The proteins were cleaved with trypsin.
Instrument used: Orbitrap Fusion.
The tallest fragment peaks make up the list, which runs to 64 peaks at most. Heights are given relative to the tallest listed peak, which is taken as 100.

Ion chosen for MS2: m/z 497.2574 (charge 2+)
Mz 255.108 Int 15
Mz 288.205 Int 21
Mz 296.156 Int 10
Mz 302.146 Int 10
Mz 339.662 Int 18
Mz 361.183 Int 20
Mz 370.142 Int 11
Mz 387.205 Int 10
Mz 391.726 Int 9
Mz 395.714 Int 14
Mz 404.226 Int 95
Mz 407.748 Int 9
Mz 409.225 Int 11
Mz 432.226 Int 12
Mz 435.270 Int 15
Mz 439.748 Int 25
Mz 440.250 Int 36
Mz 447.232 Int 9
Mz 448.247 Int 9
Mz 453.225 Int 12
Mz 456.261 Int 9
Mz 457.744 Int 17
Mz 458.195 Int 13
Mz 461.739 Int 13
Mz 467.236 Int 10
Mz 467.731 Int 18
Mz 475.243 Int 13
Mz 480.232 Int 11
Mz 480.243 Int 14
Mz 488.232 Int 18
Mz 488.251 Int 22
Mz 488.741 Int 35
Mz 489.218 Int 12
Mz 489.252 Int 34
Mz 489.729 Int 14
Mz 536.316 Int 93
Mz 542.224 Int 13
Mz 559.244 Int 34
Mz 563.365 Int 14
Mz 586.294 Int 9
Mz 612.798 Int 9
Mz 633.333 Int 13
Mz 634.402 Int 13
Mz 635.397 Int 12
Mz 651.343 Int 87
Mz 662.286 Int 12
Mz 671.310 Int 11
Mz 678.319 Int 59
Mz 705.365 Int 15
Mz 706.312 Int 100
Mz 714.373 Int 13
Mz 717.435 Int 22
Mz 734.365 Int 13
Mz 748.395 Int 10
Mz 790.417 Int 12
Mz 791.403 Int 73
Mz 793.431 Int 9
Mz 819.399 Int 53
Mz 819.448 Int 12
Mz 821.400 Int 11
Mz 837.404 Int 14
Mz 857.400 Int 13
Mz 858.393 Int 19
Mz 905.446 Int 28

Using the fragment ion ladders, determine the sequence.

Neutral precursor mass: 992.500 Da, from m/z 497.2574 at charge 2+.

Here is the y series, read from the C-terminus and starting from water plus a proton (19.018):
y2 288.205: +269.187 = perhaps L/I + R (order unknown)
y3 435.270: +147.065 = F
y4 536.316: +101.046 = T
y5 651.343: +115.027 = D
From: last y ion; to: whole peptide (MH+); difference: 342.16 = perhaps R + W (order unknown)

In the b series, reading runs from the N-terminus and begins at a proton (1.007):
b? 458.195: +457.188 = a stretch of undetermined residues
b? 559.244: +101.049 = T
b? 706.312: +147.068 = F
b? 819.399: +113.087 = L/I
Last b -> MH+ - H2O (whole peptide): 156.10 = R

So far the sequence reads <gap 342.16>DTFLR, with masses in place of the unread parts. Each L may be isoleucine.

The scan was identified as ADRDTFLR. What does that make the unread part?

- ADR: calculated 342.165, observed 342.16
Peptide mass: 992.504 Da (calculated).

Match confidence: 0.99
Peaks accounted for: 288.205: y2 | 395.714: y6-NH3^2 | 404.226: y6^2 | 435.270: y3 | 453.225: y7-NH3^2 | 458.195: b4 | 461.739: y7^2 | 488.251: p-H2O^2 | 488.741: p-NH3^2 | 536.316: y4 | 542.224: b5-NH3 | 559.244: b5 | 633.333: y5-H2O | 651.343: y5 | 678.319: a6 | 706.312: b6 | 790.417: y6-NH3 | 791.403: a7 | 819.399: b7 | 905.446: y7-NH3